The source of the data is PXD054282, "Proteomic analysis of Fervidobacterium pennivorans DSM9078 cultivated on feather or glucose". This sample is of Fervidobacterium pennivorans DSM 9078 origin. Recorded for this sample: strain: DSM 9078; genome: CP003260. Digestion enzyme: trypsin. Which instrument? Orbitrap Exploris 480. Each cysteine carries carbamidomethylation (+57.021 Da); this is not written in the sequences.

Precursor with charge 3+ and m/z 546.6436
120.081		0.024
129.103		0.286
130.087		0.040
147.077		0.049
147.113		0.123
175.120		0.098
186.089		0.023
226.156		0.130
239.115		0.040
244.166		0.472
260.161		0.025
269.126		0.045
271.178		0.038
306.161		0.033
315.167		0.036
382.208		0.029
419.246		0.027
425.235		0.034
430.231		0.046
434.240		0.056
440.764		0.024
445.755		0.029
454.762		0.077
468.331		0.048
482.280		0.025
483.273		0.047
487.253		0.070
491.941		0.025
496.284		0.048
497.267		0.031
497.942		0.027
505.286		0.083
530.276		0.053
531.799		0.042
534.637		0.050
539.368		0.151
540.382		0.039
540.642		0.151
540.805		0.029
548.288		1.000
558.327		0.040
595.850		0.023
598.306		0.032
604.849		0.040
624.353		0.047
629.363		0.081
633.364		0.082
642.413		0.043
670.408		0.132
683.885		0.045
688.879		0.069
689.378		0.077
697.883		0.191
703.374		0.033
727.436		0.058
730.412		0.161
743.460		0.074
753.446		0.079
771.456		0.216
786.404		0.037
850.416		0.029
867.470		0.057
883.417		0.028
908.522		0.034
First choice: RVIVAMTHTAKGEPK (prob. 99%)
PTMs: none; Formula: C71H124N22O20S; Monoisotopic mass: 1636.9083 Da; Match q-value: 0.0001; Protein's organism: Fervidobacterium pennivorans; Neutral mass: 1636.909 Da; Stretches of unproven order: R1-V4
Peak identities: 147.113 -> y1 +K, 244.166 -> y2 +P, 430.231 -> y4 +GE, 558.327 -> y5 +K, 629.363 -> y6 +A, 730.412 -> y7 +T, 867.470 -> y8 +H, 434.240 -> y8^2, 468.331 -> b4, 539.368 -> b5 +A, 670.408 -> b6 +M, 771.456 -> b7 +T, 908.522 -> b8 +H, 454.762 -> b8^2, 505.286 -> b9^2 +T, 540.805 -> b10^2 +A, 604.849 -> b11^2 +K, 633.364 -> b12^2 +G, 697.883 -> b13^2 +E, 129.103 -> y1-H2O, 130.087 -> y1-NH3, 425.235 -> y8-H2O^2, 120.081 -> b2-NH3^2, 226.156 -> b4-NH3^2, 753.446 -> b7-H2O, 445.755 -> b8-H2O^2, 496.284 -> b9-H2O^2, 531.799 -> b10-H2O^2, 595.850 -> b11-H2O^2, 624.353 -> b12-H2O^2, 688.879 -> b13-H2O^2, 689.378 -> b13-NH3^2, 642.413 -> a6, 743.460 -> a7, 540.642 -> precursor-H2O^3, 239.115 -> TH internal, 315.167 -> KGE internal